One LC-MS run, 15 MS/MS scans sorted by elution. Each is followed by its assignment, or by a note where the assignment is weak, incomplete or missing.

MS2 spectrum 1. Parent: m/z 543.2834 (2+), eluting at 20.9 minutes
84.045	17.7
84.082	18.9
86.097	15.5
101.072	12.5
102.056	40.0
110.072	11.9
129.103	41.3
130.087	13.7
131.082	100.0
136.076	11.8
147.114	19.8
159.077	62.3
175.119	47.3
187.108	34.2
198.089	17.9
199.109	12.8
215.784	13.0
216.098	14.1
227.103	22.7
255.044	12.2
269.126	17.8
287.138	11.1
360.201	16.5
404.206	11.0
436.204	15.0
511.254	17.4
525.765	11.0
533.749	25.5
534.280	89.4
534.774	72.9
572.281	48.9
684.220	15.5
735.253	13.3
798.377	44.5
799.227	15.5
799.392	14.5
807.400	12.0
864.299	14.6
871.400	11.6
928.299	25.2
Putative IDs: none found

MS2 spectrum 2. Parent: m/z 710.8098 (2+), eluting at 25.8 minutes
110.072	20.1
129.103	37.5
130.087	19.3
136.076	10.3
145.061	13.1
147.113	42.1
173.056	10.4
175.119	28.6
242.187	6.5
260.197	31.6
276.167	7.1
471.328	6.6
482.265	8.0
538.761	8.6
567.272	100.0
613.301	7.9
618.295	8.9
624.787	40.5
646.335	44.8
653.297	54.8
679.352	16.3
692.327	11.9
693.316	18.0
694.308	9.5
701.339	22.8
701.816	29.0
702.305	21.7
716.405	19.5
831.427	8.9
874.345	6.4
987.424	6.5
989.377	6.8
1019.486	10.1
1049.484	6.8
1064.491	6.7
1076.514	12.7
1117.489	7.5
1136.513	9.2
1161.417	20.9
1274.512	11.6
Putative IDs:
1. DGN[Deamidated]GGGMDNRGELK | firm
Peak assignments: y1-H2O (129.10), y1-NH3 (130.09), a2 (145.06), y1 (147.11), b2 (173.06), y2-H2O (242.19), y2 (260.20), y10^2+ (538.76), y11^2+ (567.27), y12^2+ (624.79), y13^2+ (653.30), y6 (716.41), y7 (831.43), y9 (1019.49), y10 (1076.51), b12 (1161.42), b13 (1274.51)

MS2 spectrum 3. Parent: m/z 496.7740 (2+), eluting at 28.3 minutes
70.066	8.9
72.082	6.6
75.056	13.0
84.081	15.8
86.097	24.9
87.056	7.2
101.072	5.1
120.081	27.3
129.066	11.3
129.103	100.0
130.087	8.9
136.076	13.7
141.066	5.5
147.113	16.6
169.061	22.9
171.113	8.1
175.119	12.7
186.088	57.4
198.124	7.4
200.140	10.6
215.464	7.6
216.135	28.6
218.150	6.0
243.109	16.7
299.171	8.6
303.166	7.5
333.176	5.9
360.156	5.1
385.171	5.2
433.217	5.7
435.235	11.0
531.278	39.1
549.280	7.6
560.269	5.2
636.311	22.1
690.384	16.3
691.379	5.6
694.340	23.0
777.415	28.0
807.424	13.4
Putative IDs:
1. SKSPDFLAK | firm
Peak assignments: imm. P (70.07), imm. K-NH3 (84.08), imm. L/I (86.10), imm. F (120.08), y1-H2O (129.10), y1-NH3 (130.09), y1 (147.11), b2-H2O (198.12), y2-H2O (200.14), b2 (216.14), y2 (218.15), b3 (303.17), internal-PDF (360.16), y6 (690.38), y7 (777.42)

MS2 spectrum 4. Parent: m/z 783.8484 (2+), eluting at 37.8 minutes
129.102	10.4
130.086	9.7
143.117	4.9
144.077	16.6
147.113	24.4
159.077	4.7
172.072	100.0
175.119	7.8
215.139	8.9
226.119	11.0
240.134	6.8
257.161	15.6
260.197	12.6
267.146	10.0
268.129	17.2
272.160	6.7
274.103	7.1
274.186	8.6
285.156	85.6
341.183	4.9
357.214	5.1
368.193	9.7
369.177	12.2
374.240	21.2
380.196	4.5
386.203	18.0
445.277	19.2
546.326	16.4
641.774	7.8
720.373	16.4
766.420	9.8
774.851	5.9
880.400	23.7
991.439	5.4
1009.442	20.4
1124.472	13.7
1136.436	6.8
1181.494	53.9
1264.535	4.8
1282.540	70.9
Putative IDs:
1. NGLTGDEC[Carbamidomethyl]C[Propionamide]TANIK | good
Peak assignments: y1-H2O (129.10), y1-NH3 (130.09), a2 (144.08), y1 (147.11), internal-TG (159.08), b2 (172.07), internal-LT (215.14), a3 (257.16), y2 (260.20), b3-H2O (267.15), b3-NH3 (268.13), internal-GLT (272.16), internal-TGD (274.10), b3 (285.16), y3-NH3 (357.21), b4-H2O (368.19), b4-NH3 (369.18), y3 (374.24), b4 (386.20), y4 (445.28), y5 (546.33), y11^2+ (641.77), y6 (720.37), prec-H2O^2+ (774.85), y7 (880.40), y8-H2O (991.44), y8 (1009.44), y9 (1124.47), y10 (1181.49), y11-H2O (1264.54), y11 (1282.54)

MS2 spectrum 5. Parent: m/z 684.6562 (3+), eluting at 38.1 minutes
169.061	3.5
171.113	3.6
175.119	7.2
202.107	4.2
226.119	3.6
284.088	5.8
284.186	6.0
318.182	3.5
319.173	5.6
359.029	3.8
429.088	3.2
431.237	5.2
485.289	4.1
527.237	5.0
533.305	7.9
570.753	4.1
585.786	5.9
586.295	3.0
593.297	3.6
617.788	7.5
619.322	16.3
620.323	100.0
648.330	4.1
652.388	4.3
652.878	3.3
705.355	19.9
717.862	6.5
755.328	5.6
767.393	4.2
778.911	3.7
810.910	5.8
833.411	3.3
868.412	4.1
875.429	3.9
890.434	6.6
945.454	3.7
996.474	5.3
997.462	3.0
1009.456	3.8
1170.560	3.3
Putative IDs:
1. EGDESVRLQM[Oxidation]GQGDTLSGR at M+1 | firm
Peak assignments: b2-H2O (169.06), y1 (175.12), b3-H2O (284.09), y3 (319.17), y5 (533.31), y6 (648.33), y7 (705.36), y13^2+ (717.86), b7-H2O (755.33), y14^2+ (767.39), y15-CH4SO^2+ (778.91), y15^2+ (810.91), y8 (833.41), b8-H2O (868.41), y16^2+ (875.43), y9 (890.43), b9-H2O (996.47), b9-NH3 (997.46)

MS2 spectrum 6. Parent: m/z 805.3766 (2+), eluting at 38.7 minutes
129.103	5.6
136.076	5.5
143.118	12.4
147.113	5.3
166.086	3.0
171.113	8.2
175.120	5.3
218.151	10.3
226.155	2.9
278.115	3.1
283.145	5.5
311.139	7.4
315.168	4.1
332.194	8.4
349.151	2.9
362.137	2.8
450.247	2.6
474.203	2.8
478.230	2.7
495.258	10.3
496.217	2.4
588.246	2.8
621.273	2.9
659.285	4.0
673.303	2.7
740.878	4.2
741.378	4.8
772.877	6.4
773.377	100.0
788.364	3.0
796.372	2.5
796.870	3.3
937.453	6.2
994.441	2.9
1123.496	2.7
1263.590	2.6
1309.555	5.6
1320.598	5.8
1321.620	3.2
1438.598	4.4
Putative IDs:
1. K[Methyl]M[Oxidation]GPGGDFNPEFQR | tentative
Peak assignments: y1 (175.12), b2-CH4SO (226.16), y3 (450.25), b7 (673.30), prec-CH4SO^2+ (773.38), prec-H2O^2+ (796.37), prec-NH3^2+ (796.87), y7 (937.45), y11 (1263.59), y12 (1320.60)

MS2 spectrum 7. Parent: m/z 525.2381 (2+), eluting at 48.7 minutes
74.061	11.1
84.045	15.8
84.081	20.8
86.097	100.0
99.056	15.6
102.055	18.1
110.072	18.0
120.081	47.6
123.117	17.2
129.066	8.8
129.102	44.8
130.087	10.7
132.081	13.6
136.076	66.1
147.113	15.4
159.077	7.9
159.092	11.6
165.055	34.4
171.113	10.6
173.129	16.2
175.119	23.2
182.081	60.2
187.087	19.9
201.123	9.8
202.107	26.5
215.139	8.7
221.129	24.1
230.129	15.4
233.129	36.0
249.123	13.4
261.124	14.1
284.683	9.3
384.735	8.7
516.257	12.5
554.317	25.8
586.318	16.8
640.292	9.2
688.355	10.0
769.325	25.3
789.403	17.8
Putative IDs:
1. GQW[Dioxidation]HVEVY | speculative
Peak assignments: imm. E-H2O (84.05), imm. E (102.06), imm. H (110.07), imm. Y (136.08), imm. W (159.09), y1 (182.08), b5 (640.29), b6 (769.33)

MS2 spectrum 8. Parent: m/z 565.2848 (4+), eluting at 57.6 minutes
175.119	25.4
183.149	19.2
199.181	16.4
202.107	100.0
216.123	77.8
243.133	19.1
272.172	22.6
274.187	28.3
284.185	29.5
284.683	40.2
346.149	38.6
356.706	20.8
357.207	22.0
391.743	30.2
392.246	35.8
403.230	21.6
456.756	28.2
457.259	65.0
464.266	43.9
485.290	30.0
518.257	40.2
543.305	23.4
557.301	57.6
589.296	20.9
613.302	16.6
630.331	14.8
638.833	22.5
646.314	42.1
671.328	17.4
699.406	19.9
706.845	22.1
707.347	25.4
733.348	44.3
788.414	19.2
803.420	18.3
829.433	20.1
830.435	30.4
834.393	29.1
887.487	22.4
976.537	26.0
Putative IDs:
1. AGYHALHLIHYFTSGADEVR at M+1 | firm
Peak assignments: y1 (175.12), y2 (274.19), y3 (403.23), y4 (518.26), b10^2+ (557.30), y5 (589.30), b11^2+ (638.83), y6 (646.31), y7 (733.35), y8 (834.39), b9 (976.54)

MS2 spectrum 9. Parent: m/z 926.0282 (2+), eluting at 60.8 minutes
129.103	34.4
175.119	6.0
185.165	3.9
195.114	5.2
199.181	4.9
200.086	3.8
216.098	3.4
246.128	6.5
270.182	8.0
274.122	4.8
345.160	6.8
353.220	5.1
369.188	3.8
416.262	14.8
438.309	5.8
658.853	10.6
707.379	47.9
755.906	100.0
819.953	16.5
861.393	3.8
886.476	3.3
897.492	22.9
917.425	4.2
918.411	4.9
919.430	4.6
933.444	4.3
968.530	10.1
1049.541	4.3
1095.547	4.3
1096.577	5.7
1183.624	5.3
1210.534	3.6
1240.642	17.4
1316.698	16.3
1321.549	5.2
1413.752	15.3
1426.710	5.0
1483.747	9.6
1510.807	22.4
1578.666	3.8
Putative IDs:
1. LVKPPPGLYANAVDLGAR | good
Peak assignments: y1 (175.12), a2 (185.17), internal-PP (195.11), y4 (416.26), b4 (438.31), y13^2+ (658.85), y14^2+ (707.38), y15^2+ (755.91), y16^2+ (819.95), y9 (886.48), y10 (1049.54), y13 (1316.70), y14 (1413.75), y15 (1510.81)

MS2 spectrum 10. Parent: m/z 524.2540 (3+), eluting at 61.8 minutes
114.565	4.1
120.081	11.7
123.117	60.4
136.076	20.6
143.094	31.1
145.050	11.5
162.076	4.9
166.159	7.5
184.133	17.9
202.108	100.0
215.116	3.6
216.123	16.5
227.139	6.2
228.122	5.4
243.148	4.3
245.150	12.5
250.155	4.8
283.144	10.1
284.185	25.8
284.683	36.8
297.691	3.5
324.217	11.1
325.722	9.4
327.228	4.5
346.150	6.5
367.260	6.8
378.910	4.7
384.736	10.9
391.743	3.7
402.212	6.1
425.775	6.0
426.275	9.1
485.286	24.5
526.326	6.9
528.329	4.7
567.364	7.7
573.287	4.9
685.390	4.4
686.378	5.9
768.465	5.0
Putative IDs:
1. YFVTN[Deamidated]C[Carbamidomethyl]VLFHNR | tentative
Peak assignments: imm. F (120.08), imm. Y (136.08), a2 (283.14), y4 (573.29), y5 (686.38)

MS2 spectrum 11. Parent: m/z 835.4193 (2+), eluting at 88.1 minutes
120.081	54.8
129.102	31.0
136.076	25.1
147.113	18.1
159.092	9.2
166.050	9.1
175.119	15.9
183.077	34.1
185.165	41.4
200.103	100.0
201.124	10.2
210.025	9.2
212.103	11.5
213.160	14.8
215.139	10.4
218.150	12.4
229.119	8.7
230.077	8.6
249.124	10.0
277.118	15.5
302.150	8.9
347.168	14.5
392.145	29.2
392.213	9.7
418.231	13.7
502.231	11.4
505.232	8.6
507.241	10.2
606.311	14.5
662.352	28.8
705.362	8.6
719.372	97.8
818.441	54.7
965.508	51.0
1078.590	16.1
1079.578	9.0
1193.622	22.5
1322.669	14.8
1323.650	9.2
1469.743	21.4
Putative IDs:
1. AQFEDLFVGPFAEAK at M+1 | firm
Peak assignments: imm. F (120.08), y1-H2O (129.10), y1 (147.11), b2-NH3 (183.08), b2 (200.10), y2-NH3 (201.12), y2 (218.15), internal-DL (229.12), internal-FE-CO (249.12), internal-FE (277.12), internal-GPF (302.15), b3 (347.17), internal-FED (392.15), y4 (418.23), internal-FEDL (505.23), y6 (662.35), y7 (719.37), y8 (818.44), y9 (965.51), y10 (1078.59), y11 (1193.62), y12 (1322.67), y13 (1469.74)

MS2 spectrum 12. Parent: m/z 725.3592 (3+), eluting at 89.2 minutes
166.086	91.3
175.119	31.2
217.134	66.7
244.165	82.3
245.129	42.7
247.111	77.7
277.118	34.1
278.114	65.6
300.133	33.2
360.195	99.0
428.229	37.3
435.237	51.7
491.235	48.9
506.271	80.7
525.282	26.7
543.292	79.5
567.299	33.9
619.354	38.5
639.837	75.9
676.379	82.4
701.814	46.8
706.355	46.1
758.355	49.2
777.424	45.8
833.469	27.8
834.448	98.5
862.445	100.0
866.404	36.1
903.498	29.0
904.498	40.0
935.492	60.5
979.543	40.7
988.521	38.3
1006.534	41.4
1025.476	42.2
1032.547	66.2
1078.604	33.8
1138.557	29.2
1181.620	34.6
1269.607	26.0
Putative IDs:
1. YNAPASYVFEGIGVYPW[Oxidation]PK | speculative
2. YNAPASYVFEGIGVYP[Oxidation]WPK | speculative
Peak assignments, assuming the first: y2 (244.17), b2 (278.11), y3-H2O (428.23), y4-H2O (525.28), y4 (543.29), y5 (706.36), y7 (862.45), b8 (866.40), y9 (1032.55)

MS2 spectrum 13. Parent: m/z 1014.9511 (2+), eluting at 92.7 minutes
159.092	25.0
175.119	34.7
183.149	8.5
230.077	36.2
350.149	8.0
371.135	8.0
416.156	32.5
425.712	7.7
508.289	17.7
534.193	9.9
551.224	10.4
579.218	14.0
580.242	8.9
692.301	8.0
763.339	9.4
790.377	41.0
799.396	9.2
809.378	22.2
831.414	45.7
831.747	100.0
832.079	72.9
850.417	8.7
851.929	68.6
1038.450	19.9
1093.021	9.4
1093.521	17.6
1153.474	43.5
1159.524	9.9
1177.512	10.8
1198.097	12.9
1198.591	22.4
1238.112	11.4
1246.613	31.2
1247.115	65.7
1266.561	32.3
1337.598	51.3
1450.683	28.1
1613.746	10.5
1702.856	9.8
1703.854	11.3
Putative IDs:
1. N[Deamidated]NWYLAIDNDGEDSFVR | tentative
2. NN[Deamidated]WYLAIDNDGEDSFVR | tentative
Peak assignments, assuming the first: imm. W (159.09), y1 (175.12), b2 (230.08), b3 (416.16), y4 (508.29), a4 (551.22), b4 (579.22), b5 (692.30), b6 (763.34), y7 (809.38), y9 (1038.45), y10 (1153.47), y11 (1266.56), y12 (1337.60), y13 (1450.68), y14 (1613.75)

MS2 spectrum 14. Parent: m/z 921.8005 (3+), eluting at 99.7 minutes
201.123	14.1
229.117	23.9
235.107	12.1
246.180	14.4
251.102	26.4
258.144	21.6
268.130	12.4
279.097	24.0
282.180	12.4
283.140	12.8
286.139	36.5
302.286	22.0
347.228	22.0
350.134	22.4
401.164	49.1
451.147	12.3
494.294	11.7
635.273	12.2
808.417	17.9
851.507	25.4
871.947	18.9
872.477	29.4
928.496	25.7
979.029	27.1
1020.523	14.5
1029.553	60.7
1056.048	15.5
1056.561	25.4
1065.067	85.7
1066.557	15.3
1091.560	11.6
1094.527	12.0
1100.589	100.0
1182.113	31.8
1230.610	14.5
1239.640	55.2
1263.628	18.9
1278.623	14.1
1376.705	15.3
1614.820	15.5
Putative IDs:
1. DGIDYAATTIQSN[Deamidated]YERIPFLFTVK | tentative
2. DGIDYAATTIQ[Deamidated]SNYERIPFLFTVK | tentative
Peak assignments, assuming the first: internal-TV (201.12), internal-ID (229.12), internal-YA (235.11), y2 (246.18), internal-DY-CO (251.10), a3 (258.14), b3-H2O (268.13), internal-DY (279.10), b3 (286.14), y3 (347.23), internal-DYA (350.13), b4 (401.16), y4 (494.29), b6 (635.27), y7 (851.51), y14^2+ (871.95), y15^2+ (928.50), y16^2+ (979.03), y17-H2O^2+ (1020.52), y17^2+ (1029.55), y18-H2O^2+ (1056.05), y18-NH3^2+ (1056.56), y18^2+ (1065.07), y19-H2O^2+ (1091.56), y19^2+ (1100.59), y20^2+ (1182.11), y21-H2O^2+ (1230.61), y21^2+ (1239.64)

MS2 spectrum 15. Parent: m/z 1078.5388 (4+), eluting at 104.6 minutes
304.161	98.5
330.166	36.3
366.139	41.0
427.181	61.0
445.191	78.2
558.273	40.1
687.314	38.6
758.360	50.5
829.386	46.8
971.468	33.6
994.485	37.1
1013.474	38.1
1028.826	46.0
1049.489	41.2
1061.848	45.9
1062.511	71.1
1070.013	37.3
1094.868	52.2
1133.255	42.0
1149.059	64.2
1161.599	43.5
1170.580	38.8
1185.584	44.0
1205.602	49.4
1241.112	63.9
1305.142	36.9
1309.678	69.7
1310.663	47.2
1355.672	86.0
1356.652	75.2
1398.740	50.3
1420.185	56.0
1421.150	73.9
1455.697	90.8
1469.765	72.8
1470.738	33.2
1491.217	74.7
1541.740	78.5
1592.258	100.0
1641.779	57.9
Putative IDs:
1. DISELEAASIVTTAAETQALSLAHASEC[Carbamidomethyl]EK[Methyl]GPLEIELDER | speculative
2. DISELEAASIVTTAAETQALSLAHASEC[Carbamidomethyl]E[Methyl]KGPLEIELDER | speculative
3. DISELEAASIVTTAAETQALSLAHASE[Methyl]C[Carbamidomethyl]EKGPLEIELDER | speculative
Peak assignments, assuming the first: y2 (304.16), internal-ISE (330.17), b4-H2O (427.18), b4 (445.19), b5 (558.27), b6 (687.31), b7 (758.36), b8 (829.39), y27^3+ (994.49), y17^2+ (1013.47), y29^3+ (1061.85), y30^3+ (1094.87), y20^2+ (1149.06), y32^3+ (1161.60), y10 (1170.58), y21^2+ (1205.60), y22^2+ (1241.11), y23^2+ (1305.14), b27^2+ (1355.67), y25^2+ (1420.19), y26^2+ (1455.70), y27^2+ (1491.22), y28^2+ (1541.74), y29^2+ (1592.26), y30^2+ (1641.78)

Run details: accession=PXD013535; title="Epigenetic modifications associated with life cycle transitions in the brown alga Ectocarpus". Sample origin: Ectocarpus siliculosus. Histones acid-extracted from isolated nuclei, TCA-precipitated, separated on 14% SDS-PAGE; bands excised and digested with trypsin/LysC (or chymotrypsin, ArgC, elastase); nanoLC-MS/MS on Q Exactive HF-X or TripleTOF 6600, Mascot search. Conditions of this sample: strain: Ec32; material: histones from isolated nuclei; extract: acid-extracted histones, SDS-PAGE gel band, protease digest. The protease used was trypsin. MS/MS on Q Exactive HF-X, fragmentation by HCD.